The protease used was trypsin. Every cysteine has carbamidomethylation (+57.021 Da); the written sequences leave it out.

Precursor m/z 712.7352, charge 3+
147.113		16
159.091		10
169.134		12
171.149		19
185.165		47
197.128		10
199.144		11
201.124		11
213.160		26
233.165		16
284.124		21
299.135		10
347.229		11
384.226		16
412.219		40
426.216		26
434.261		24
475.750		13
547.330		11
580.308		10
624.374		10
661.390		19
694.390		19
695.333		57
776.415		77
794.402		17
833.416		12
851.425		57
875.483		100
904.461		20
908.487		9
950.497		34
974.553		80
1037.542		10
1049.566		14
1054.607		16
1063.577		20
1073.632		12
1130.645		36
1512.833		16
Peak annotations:
147.113,y1
347.229,y3
434.261,y4
661.390,y6
776.415,y7
875.483,y8
974.553,y9
1073.632,y10
1130.645,y11
1512.833,y15
213.160,b2
624.374,b7
1063.577,b12
185.165,a2
169.134,internal VP-CO
171.149,internal VV-CO
197.128,internal VP
199.144,internal VV
201.124,internal IS
284.124,internal PAD
299.135,internal PSGG
412.219,internal PSGGL
Possible identities:
1. IVPSGGLPADVGVVVDNISTVK (prob. 99%)
PTMs: none
Monoisotopic mass: 2135.1838 Da
Precursor mass error: -0.0 ppm
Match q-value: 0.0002
Residues the ladder does not order: I1-V2, P3-L7, P8-V11, N17-I18, T20-V21